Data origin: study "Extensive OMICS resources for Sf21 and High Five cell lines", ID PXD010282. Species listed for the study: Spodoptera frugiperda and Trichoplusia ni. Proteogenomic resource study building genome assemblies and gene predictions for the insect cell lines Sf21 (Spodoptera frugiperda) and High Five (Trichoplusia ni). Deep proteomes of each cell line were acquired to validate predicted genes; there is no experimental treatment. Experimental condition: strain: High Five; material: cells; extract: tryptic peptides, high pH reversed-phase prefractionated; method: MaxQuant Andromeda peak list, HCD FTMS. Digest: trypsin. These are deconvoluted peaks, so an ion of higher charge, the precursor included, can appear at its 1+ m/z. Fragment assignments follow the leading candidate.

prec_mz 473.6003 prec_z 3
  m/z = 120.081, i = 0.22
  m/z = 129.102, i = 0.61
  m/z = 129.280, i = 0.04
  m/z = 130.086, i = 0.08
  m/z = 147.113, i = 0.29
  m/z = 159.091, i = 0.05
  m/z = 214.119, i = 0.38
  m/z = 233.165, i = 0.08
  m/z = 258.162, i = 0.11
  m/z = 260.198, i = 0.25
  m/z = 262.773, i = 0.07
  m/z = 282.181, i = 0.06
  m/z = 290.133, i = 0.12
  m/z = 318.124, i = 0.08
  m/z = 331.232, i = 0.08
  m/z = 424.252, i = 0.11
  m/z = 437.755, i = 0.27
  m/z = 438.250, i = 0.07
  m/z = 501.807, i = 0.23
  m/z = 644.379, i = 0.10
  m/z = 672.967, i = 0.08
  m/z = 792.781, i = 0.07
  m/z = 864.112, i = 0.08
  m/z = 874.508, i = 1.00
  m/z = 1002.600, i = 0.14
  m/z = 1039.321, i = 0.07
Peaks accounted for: [(120.081, "imm F"), (129.102, "y(1)-18"), (130.086, "y(1)-17"), (147.113, "y(1)"), (159.091, "imm W"), (260.198, "y(2)"), (290.133, "a(2)"), (318.124, "b(2)"), (437.755, "y(7)^2"), (501.807, "y(8)^2"), (644.379, "y(10)^2"), (874.508, "y(7)"), (1002.600, "y(8)")]
First choice: MWVKPQEIFLK
Estimated confidence: 0.60
Not ruled out: MWVKPQEIFIK 0.40
Measured neutral mass: 1417.779 Da